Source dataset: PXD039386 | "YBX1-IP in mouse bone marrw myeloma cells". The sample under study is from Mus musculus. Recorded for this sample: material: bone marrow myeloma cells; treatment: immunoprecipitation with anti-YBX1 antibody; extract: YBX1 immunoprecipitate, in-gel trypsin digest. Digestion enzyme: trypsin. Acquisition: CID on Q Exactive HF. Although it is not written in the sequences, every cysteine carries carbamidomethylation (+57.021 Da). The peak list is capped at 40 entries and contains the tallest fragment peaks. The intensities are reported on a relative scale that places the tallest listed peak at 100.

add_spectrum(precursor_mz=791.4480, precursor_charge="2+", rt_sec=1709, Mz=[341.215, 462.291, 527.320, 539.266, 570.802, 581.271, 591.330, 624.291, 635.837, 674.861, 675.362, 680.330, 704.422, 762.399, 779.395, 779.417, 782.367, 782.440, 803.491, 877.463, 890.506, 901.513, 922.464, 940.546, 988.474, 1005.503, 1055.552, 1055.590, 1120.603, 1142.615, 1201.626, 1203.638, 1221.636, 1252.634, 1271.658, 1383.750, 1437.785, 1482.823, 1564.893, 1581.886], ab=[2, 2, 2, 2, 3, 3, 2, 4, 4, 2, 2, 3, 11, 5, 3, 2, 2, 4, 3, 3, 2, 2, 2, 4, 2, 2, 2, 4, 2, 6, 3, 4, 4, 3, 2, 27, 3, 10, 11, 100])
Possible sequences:
#1 VVLQSDHVIETLTK	99%
Modified residues: none
Molecular formula: C70H120N18O23
Precursor error: +2.6 ppm
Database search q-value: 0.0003
Taxon: Mus musculus
Measured neutral mass: 1580.881 Da
Residues whose order the peaks leave open: L12-K14
Fragment assignments: 462.291: y4; 591.330: y5 +E; 704.422: y6 +I; 803.491: y7 +V; 940.546: y8 +H; 1055.590: y9 +D; 1142.615: y10 +S; 635.837: y11++ +Q; 1383.750: y12 +L; 1482.823: y13 +V; 527.320: b5; 779.395: b7 +DH; 1120.603: b10 +VIE; 1221.636: b11 +T; 1252.634: y11-H2O; 1203.638: b11-H2O; 782.440: parent-H2O++; 1581.886: parent